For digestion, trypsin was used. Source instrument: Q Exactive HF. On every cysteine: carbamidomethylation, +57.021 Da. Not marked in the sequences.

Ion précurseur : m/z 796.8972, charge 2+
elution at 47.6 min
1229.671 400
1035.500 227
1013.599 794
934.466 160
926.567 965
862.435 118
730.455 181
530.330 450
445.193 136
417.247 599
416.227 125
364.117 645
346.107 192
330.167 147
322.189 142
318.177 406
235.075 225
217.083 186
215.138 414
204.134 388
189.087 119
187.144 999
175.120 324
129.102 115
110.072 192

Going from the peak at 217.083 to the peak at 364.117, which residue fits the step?
The spacing comes out at 147.034. That corresponds to methionine (M) with oxidation, residue mass 147.035.

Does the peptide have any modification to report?
Yes - oxidation on M3.

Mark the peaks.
[(204.13, "y2"), (318.18, "y3"), (417.25, "y4"), (530.33, "y5"), (926.57, "y9"), (1013.60, "y10"), (1229.67, "y12"), (217.08, "b2"), (364.12, "b3"), (129.10, "y1-H2O"), (346.11, "b3-H2O"), (189.09, "a2"), (235.08, "internal M[+15.9949]S")]

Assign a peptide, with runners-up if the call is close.
SEM[+15.9949]SESPVTVIVNGK (0.99)